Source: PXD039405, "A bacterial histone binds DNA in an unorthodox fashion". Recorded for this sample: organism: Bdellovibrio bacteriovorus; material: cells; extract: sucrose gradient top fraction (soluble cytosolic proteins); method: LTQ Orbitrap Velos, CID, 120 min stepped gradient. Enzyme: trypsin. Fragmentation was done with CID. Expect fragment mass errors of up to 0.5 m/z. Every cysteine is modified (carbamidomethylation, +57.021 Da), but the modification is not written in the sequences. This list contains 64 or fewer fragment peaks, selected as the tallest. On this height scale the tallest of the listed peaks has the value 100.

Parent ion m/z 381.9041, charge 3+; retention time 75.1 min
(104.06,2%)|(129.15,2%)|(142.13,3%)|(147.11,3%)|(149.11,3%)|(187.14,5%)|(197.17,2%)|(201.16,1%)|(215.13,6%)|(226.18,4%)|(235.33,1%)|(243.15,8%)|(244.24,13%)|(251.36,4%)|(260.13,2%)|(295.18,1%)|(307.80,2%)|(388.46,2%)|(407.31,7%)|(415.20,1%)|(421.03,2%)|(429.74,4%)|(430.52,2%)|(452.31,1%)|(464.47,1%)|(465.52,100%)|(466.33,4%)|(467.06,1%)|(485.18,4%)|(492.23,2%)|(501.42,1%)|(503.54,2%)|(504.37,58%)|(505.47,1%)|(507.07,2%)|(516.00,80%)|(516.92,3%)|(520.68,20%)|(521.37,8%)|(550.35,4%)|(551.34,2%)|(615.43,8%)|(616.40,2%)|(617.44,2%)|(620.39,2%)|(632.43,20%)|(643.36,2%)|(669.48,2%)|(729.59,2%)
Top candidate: ITAEIDIIKK - confident, 99%
PTMs: none
Theoretical neutral mass: 1142.6911 Da
Error: -0.5 ppm
Explained intensity: 53%
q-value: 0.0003
Assigned peaks: 147.11 = y1, 388.46 = y3, 251.36 = y4++, 729.59 = y6, 244.24 = y6+++, 429.74 = y7++, 465.52 = y8++, 516.00 = y9++, 215.13 = b2, 643.36 = b6, 187.14 = a2